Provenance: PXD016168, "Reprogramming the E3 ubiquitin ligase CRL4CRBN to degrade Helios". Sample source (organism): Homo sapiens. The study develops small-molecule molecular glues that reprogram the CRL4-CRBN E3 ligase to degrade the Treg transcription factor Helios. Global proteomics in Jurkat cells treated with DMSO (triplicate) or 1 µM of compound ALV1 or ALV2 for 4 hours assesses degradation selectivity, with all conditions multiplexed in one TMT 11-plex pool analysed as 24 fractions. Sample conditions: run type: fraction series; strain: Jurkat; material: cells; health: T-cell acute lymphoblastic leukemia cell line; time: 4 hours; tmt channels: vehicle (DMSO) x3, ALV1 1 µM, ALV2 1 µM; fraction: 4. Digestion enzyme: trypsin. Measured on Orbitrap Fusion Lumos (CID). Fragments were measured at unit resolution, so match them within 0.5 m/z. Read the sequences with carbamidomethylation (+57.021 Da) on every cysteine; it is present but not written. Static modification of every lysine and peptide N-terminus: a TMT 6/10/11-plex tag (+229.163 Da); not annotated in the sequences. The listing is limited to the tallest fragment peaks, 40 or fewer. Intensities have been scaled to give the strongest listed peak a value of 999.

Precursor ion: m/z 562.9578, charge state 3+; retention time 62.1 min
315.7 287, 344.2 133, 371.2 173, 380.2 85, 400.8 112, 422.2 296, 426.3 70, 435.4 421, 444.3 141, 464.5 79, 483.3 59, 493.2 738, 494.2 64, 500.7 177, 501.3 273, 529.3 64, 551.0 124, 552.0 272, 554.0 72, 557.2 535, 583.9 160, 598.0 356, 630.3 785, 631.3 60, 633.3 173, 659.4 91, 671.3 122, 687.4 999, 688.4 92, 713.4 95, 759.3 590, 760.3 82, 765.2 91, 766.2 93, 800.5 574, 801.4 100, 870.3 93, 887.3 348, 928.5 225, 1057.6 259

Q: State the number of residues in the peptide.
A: 12 residues long.

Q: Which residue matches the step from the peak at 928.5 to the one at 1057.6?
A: Spacing 129.1 -> glutamate (E), residue mass 129.0.

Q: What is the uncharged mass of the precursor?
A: The expression (m/z − 1.00728) × 3 evaluates to 1685.852 Da.

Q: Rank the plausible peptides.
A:
  TLGWLQEHACSR [confident]

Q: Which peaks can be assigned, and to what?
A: 422.2 y3; 493.2 y4; 630.3 y5; 315.7 y5²⁺; 759.3 y6; 380.2 y6²⁺; 887.3 y7; 500.7 y8²⁺; 501.3 b3; 687.4 b4; 344.2 b4²⁺; 800.5 b5; 400.8 b5²⁺; 928.5 b6; 1057.6 b7; 529.3 b7²⁺; 598.0 b8²⁺; 633.3 b9²⁺; 713.4 b10²⁺; 371.2 y6-H2O²⁺; 870.3 y7-NH3; 426.3 b2-H2O; 483.3 b3-H2O; 659.4 a4; 444.3 b2 or y7²⁺; 557.2 p-H2O³⁺; 494.2 y4 13C; 631.3 y5 13C; 688.4 b4 13C; 760.3 y6 13C; 801.4 b5 13C

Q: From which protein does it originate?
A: Leucine--tRNA ligase, cytoplasmic (LARS1, Q9P2J5), residues 564 to 575.

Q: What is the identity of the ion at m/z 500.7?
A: m/z 500.7 is y8²⁺: the last 8 residues (LQEHACSR), charge 2+.

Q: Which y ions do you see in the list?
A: y3, y4, y5, y6, y7 and y8.